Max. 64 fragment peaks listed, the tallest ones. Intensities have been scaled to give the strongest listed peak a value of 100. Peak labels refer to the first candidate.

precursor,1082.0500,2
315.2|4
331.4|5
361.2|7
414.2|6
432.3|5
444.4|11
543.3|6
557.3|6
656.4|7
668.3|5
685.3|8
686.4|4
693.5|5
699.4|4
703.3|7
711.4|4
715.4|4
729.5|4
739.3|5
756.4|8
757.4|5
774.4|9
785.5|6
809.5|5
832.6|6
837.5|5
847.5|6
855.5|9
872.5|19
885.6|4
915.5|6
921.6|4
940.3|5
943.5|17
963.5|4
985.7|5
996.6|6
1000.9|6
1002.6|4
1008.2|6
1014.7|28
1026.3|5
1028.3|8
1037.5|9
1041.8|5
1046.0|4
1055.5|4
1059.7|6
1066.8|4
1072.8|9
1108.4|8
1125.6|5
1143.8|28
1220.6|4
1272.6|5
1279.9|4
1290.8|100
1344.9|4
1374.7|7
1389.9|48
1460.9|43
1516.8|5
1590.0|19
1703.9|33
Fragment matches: y12 at 1290.8, y13 at 1389.9, y14 at 1460.9, y16 at 1703.9, y11 at 1143.8, y10 at 1014.7, y8 at 872.5, y15 at 1590.0, y9 at 943.5, y4 at 444.4, b9-H2O at 855.5, b8 at 774.4, p-H2O²⁺ at 1072.8, b8-H2O at 756.4, b7-H2O at 685.3, b4 at 361.2, y6 at 656.4, b7 at 703.3, b6-NH3 at 557.3, y7 at 785.5, y5 at 543.3, y10-H2O at 996.6, a5 at 432.3, y11-H2O at 1125.6, y3 at 331.4, b10-H2O at 1002.6, b12 at 1220.6
Peptide: SGTDVNEAVFEAASELVIVGR - secure
Molecular formula: C93H151N25O34
Theoretical neutral mass: 2162.0855 Da
Error: -0.0 ppm
Bonds covered: 15 of 20
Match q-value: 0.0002
Order not fixed by the main ion series: S1-D4, V19-R21

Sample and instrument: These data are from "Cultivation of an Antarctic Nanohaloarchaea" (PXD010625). Conditions of this sample: run type: fraction series; organism: Candidatus Nanohaloarchaeum antarcticus with Halorubrum lacusprofundi (enrichment co-culture); material: cells (whole cell protein extract); extract: SDS-PAGE gel slice, in-gel trypsin digest; fraction: gel slice 52-95 kDa. The proteins had been digested by trypsin. Note that the instrument was Orbitrap Fusion Lumos. The fragment scans are low resolution (about ±0.5 m/z).